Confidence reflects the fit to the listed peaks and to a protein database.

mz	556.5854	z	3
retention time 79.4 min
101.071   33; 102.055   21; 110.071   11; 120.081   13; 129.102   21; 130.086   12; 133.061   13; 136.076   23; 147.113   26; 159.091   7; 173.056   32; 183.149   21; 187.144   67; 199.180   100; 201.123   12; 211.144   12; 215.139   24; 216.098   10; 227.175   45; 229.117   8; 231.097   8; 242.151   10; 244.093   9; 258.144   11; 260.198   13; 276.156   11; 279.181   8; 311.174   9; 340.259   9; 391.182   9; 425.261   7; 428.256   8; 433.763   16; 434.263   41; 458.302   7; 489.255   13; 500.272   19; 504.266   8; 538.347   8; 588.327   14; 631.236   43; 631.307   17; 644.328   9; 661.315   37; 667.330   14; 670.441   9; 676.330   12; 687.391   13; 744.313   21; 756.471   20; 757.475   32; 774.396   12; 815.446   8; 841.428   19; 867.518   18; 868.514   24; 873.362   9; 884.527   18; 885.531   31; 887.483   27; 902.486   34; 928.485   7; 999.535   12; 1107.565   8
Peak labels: 147.113: y1 +K, 276.156: y2 +E, 391.182: y3 +D, 504.266: y4 +L, 667.330: y5 +Y, 631.236: b5, 744.313: b6 +L, 873.362: b7 +E, 129.102: y1-H2O, 130.086: y1-NH3, 258.144: y2-H2O, 101.071: immonium Q, 102.055: immonium E, 136.076: immonium Y
Interpretation: RDEDDLEQYLDEK
Estimated confidence: 99%
PTMs: none | Chemical formula: C69H106N18O30 | Matched intensity: 22% | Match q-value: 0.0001 | Observed mass: 1666.734 Da | Order not fixed by the main ion series: R1-D5

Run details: The enzyme used for digestion was trypsin. The technique used to fragment the peptides was HCD.